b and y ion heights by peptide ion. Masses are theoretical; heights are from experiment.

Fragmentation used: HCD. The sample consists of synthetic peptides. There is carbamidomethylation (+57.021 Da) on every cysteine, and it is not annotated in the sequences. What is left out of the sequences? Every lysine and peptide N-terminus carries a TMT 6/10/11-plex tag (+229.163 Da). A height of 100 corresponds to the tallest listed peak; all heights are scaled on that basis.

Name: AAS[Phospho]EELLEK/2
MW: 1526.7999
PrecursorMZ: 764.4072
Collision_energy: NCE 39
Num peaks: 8
301.207 80 b1
372.244 47 b2
376.276 100 y1
505.318 49 y2
618.402 35 y3
731.486 23 y4
860.529 12 y5
989.572 10 y6

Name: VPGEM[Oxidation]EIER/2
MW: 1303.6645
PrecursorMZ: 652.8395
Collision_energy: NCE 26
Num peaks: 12
175.119 20 y1
329.239 100 b1
417.246 7 y3
488.724 11 y8++
612.355 9 b4
693.324 4 y5
759.391 2 b5
879.388 1 y7
888.433 9 b6
976.440 83 y8
1001.518 3 b7
1130.560 9 b8

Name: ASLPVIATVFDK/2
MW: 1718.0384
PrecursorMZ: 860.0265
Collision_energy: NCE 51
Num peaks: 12
301.207 71 b1
376.276 24 y1
388.239 100 b2
491.303 5 y2
501.323 40 b3
598.376 9 b4
638.371 5 y3
697.445 13 b5
737.440 2 y4
810.529 2 b6
881.566 1 b7
909.524 1 y6

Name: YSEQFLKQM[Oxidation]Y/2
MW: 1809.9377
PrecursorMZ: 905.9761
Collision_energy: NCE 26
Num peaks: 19
329.117 3 y2
393.234 33 b1
457.175 5 y3
480.266 13 b2
609.308 31 b3
677.892 70 b7++
737.367 26 b4
741.922 100 b8++
814.433 24 y4
815.439 67 b9++
884.435 31 b5
927.517 17 y5
997.519 28 b6
1074.586 12 y6
1202.644 16 y7
1331.687 7 y8
1354.777 31 b7
1418.719 19 y9
1482.836 3 b8

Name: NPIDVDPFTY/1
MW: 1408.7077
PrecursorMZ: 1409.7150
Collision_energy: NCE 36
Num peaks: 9
283.129 2 y2
344.213 82 b1
441.266 22 b2
527.250 2 y4
554.350 14 b3
669.377 100 b4
768.445 9 b5
883.472 37 b6
980.525 1 b7

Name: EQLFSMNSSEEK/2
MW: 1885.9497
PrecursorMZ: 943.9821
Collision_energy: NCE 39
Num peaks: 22
359.213 71 b1
376.276 48 y1
487.271 100 b2
505.318 29 y2
600.355 51 b3
634.361 11 y3
721.393 13 y4
747.424 30 b4
808.425 13 y5
834.456 21 b5
922.468 13 y6
965.496 5 b6
1053.508 8 y7
1079.539 7 b7
1140.540 12 y8
1166.571 3 b8
1253.603 2 b9
1287.609 8 y9
1382.646 3 b10
1400.693 2 y10
1511.689 2 b11
1528.751 1 y11

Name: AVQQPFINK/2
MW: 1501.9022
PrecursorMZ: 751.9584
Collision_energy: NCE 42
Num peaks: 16
301.207 100 b1
376.276 29 y1
400.276 68 b2
490.319 40 y2
528.334 69 b3
603.403 21 y3
656.393 43 b4
750.471 8 y4
753.446 2 b5
847.524 41 y5
900.514 9 b6
975.582 2 y6
1013.598 2 b7
1103.641 2 y7
1127.641 1 b8
1202.709 2 y8

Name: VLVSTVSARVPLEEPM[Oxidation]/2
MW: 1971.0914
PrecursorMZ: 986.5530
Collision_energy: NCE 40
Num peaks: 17
166.053 10 y1
263.106 25 y2
329.239 100 b1
442.323 71 b2
541.391 27 b3
571.858 18 b9++
621.393 3 b10++
628.423 13 b4
669.919 1 b11++
726.461 3 b12++
729.471 12 b5
790.982 11 b13++
828.539 9 b6
855.504 5 b14++
915.571 6 b7
986.608 3 b8
1142.709 2 b9

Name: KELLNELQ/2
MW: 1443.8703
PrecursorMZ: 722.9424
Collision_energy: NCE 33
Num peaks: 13
147.076 14 y1
260.160 8 y2
471.823 11 b4++
528.845 22 b5++
587.428 3 b1
593.366 100 b6++
649.908 46 b7++
716.471 4 b2
829.555 4 b3
942.639 4 b4
1056.682 3 b5
1185.724 5 b6
1298.808 2 b7

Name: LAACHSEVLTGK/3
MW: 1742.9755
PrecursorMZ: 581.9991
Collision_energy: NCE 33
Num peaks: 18
343.254 2 b1
376.276 5 y1
391.713 24 b5++
414.291 2 b2
433.297 37 y2
435.229 39 b6++
485.328 7 b3
499.750 100 b7++
534.345 68 y3
549.284 65 b8++
605.826 12 b9++
645.359 24 b4
647.429 48 y4
656.350 3 b10++
746.497 18 y5
782.418 5 b5
875.540 10 y6
962.572 8 y7

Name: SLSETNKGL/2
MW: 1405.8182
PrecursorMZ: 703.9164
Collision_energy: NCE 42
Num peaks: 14
317.202 100 b1
430.286 40 b2
517.318 32 b3
546.381 28 y3
609.858 11 b7++
638.369 8 b8++
646.361 37 b4
660.424 18 y4
747.409 18 b5
761.472 21 y5
861.452 15 b6
890.514 8 y6
977.547 17 y7
1090.631 10 y8

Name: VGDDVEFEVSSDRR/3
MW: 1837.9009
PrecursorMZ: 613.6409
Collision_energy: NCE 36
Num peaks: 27
166.114 100 y2++
175.119 28 y1
310.659 5 y5++
329.239 7 b1
331.220 19 y2
360.193 23 y6++
386.260 1 b2
424.715 4 y7++
498.249 24 y8++
501.287 19 b3
533.279 3 y4
562.770 3 y9++
612.304 38 y10++
616.314 86 b4
620.311 9 y5
669.818 18 y11++
715.382 35 b5
719.379 6 y6
755.842 15 y13++
832.902 16 b13++
844.425 70 b6
848.422 5 y7
991.493 14 b7
995.490 4 y8
1120.536 19 b8
1219.604 1 b9
1508.695 17 b12

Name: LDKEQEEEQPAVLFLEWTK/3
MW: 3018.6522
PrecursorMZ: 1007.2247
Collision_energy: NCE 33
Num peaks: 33
343.254 3 b1
376.276 22 y1
408.273 1 b3++
458.281 11 b2
472.794 4 b4++
477.323 30 y2
536.824 4 b5++
601.345 9 b6++
663.403 37 y3
665.866 14 b7++
716.924 6 y10++
730.388 30 b8++
792.445 33 y4
794.417 100 b9++
842.943 11 b10++
878.462 53 b11++
905.529 23 y5
927.996 41 b12++
944.582 2 b4
984.538 27 b13++
1052.598 22 y6
1058.072 9 b14++
1072.640 1 b5
1114.614 3 b15++
1165.682 16 y7
1179.136 4 b16++
1201.683 1 b6
1264.750 5 y8
1330.725 2 b7
1335.787 2 y9
1432.840 12 y10
1459.768 2 b8
1587.827 4 b9

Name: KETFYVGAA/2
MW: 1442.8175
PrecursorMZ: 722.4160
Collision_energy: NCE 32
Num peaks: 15
161.092 3 y2
218.114 3 y3
317.182 2 y4
482.797 47 b4++
564.329 100 b5++
587.428 3 b1
613.863 45 b6++
642.374 58 b7++
677.892 21 b8++
716.471 3 b2
817.518 3 b3
964.587 8 b4
1127.650 8 b5
1226.719 1 b6
1283.740 1 b7